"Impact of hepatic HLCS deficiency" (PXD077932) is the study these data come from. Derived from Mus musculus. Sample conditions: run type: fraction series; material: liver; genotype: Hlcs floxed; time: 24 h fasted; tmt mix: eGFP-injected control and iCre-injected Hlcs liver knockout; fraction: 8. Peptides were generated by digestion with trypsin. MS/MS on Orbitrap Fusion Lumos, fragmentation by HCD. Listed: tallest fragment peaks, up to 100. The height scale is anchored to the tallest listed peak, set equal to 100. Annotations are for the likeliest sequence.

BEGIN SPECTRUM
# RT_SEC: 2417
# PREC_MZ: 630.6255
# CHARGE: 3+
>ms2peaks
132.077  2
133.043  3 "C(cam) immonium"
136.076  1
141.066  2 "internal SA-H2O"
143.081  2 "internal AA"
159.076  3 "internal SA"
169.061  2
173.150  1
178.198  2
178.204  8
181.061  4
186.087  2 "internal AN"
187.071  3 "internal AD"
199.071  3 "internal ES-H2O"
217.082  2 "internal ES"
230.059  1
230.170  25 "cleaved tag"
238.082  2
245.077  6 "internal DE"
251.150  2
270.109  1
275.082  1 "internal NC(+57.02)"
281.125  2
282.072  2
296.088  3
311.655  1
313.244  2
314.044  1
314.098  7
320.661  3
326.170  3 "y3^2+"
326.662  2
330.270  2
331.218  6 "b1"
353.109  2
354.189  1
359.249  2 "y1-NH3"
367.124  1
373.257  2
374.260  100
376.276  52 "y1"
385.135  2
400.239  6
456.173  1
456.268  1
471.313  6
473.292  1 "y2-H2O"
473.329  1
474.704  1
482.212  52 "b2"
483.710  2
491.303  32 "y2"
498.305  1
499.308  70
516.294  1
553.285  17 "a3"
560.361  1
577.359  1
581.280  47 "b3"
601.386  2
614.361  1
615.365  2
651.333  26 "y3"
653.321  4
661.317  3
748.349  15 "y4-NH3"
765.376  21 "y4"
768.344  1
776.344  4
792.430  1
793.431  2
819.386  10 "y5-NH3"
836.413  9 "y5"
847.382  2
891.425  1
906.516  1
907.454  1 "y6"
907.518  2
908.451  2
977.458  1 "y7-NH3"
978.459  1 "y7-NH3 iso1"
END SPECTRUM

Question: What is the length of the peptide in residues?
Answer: 13 residues in total.

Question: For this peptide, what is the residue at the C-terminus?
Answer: It is lysine (K).

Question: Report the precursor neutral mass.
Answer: It is 1888.855 Da, since (m/z − 1.00728) × 3 gives that value.

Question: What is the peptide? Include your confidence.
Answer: (+229.16)-TC(+47.98)VADESAANC(+57.02)DK(+229.16)
Est. probability: 0.90
Other candidates: none found

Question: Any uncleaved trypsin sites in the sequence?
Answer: No missed sites.